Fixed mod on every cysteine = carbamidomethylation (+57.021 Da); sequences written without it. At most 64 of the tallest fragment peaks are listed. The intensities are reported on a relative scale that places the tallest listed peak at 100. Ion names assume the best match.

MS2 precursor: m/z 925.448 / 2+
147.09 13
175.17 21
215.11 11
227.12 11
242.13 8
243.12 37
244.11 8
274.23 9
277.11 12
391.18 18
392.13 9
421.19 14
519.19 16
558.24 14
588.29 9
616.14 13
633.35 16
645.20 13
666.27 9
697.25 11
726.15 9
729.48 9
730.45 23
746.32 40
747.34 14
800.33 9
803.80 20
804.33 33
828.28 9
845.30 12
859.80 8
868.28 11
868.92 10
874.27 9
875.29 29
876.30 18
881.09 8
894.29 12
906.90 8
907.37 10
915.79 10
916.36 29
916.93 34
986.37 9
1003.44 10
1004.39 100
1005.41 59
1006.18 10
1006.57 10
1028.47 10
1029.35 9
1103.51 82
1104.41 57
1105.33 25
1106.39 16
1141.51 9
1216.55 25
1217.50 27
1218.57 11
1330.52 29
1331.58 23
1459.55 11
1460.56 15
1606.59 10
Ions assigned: 175.17 -> y1+, 215.11 -> a2+, 243.12 -> b2+, 274.23 -> y2+, 421.19 -> y3+, 519.19 -> b4+, 558.24 -> y4+, 616.14 -> b5-H2O+, 645.20 -> y5+, 666.27 -> y11++, 746.32 -> y6+, 804.33 -> y13++, 828.28 -> b7-H2O+, 868.92 -> y14++, 875.29 -> y7+, 876.30 -> y7+ iso1, 916.36 -> prec-H2O++, 986.37 -> y8-H2O+, 1004.39 -> y8+, 1005.41 -> y8+ iso1, 1103.51 -> y9+, 1216.55 -> y10+, 1331.58 -> y11+, 1460.56 -> y12+
Best candidate: LEFEN[Deamidated]LVEETSHFVR
ID confidence: low, 50%

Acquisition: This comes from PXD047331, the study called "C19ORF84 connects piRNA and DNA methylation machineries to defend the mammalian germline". The sample derives from Mus musculus. Enzymatic digestion was performed using trypsin. The mass spectrometer used was Orbitrap Fusion Lumos, with HCD as the fragmentation method. Expect fragment mass errors of up to 0.5 m/z.